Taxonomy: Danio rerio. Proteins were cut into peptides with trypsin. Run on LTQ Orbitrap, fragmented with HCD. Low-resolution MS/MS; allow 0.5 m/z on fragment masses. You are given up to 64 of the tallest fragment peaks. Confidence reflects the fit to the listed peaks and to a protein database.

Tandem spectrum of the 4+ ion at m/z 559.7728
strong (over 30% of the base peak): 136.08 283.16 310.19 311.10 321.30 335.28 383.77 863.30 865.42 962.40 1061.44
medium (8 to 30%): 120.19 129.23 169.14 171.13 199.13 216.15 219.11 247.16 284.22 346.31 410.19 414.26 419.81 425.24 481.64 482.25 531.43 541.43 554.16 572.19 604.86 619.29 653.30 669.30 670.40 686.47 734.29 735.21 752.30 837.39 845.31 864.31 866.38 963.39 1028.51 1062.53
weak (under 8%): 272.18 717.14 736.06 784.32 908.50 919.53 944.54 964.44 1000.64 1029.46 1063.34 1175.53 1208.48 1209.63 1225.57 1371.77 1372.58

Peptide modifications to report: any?
The answer is no.

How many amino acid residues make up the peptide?
Residues: 19.

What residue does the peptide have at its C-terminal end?
K, that is, lysine.

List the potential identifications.
- YLHTGPPVYFVVEDGHDYK 99%

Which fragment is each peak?
120.19 immonium F; 136.08 immonium Y; 310.19 y2; 335.28 b6(2+); 383.77 b7(2+); 414.26 b3; 425.24 y3; 481.64 y8(2+); 531.43 y9(2+); 554.16 b5-H2O; 572.19 b5; 604.86 y10(2+) or b16(3+); 619.29 y5; 669.30 b6; 686.47 y11(2+); 734.29 y6; 735.21 y6 isotope; 752.30 b13(2+); 784.32 y13(2+); 837.39 a8; 845.31 y7-H2O; 863.30 y7; 864.31 y7 isotope; 865.42 b8; 866.38 b8 isotope; 962.40 y8; 963.39 y8 isotope; 1028.51 b9; 1029.46 b9 isotope; 1061.44 y9; 1062.53 y9 isotope; 1175.53 b10; 1208.48 y10; 1209.63 y10 isotope; 1371.77 y11

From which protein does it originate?
NPC intracellular cholesterol transporter 1 isoform X1 (npc1, A0A2R8Q2J0), residues 882 to 900.